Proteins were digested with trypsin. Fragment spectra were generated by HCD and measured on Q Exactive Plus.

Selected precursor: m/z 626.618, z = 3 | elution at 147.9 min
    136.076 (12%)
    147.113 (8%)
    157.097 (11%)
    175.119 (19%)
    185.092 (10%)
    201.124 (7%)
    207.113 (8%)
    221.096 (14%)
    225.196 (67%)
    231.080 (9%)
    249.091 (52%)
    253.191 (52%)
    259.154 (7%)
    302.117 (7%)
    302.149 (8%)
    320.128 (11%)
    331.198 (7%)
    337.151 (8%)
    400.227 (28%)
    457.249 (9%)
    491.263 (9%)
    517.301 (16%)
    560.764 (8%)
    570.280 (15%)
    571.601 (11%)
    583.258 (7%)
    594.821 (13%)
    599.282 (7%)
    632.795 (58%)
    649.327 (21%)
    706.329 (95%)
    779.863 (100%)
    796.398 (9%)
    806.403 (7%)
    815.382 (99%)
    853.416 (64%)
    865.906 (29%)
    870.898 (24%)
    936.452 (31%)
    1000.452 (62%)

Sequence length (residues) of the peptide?
It has 15 residues.

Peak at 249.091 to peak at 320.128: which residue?
The match is alanine (A): gap 71.037, residue mass 71.037.

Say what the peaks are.
175.119 y1+
517.301 y3+
259.154 y3++
632.795 y10++
706.329 y11++
779.863 y12++
815.382 y13++
865.906 y14++
249.091 b2+
320.128 b3+
185.092 b2-CH4SO+
231.080 b2-H2O+
302.117 b3-H2O+
221.096 a2+

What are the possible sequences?
M[Oxidation]TAFFGNNFAEDRWR
Match confidence: 99%

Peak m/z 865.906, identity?
What appears at m/z 865.906 is y14++, namely the last 14 residues (TAFFGNNFAEDRWR), charge 2+.

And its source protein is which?
Uncharacterized protein DmX (Rbcn-3A, Q24593), residues 2010 to 2024.

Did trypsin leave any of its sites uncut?
Yes: after R13 (1 in all).

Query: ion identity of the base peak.
Identity of m/z 779.863: y12++ - the last 12 residues (FFGNNFAEDRWR), charge 2+.